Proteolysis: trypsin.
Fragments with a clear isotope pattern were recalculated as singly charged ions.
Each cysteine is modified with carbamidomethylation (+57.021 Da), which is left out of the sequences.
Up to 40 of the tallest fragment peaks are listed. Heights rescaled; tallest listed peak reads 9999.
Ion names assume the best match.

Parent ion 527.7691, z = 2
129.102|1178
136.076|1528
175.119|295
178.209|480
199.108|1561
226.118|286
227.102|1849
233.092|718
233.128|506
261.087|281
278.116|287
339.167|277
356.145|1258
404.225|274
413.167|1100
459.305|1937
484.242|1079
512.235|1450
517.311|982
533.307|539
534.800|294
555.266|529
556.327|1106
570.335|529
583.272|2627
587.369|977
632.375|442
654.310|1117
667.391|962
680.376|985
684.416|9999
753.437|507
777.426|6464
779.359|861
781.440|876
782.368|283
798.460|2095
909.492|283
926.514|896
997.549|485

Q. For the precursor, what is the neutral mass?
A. Using (m/z − 1.00728) × 2, the mass is 1053.524 Da.

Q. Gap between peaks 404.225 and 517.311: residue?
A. A gap of 113.086 fits leucine or isoleucine (L/I), residue mass 113.084.

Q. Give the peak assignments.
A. y1+ = 175.119; y3+ = 404.225; y4+ = 517.311; y5+ = 680.376; y6+ = 777.426; b2+ = 278.116; b6+ = 779.359; b2-NH3+ = 261.087; imm. Y = 136.076

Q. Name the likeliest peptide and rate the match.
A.
1) YNPYLQTR 99%

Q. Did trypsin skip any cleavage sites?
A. No missed cleavages.

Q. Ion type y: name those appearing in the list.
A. y1, y3, y4, y5 and y6.

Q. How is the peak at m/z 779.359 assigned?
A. The signal at m/z 779.359 is annotated b6+: the first 6 residues (YNPYLQ), charge 1+.

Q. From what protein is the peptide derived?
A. Elongator complex protein 3 (SFRICE_002832, A0A2H1VER6, Spodoptera frugiperda), residues 143 to 150; number of other genes with the same peptide: 2.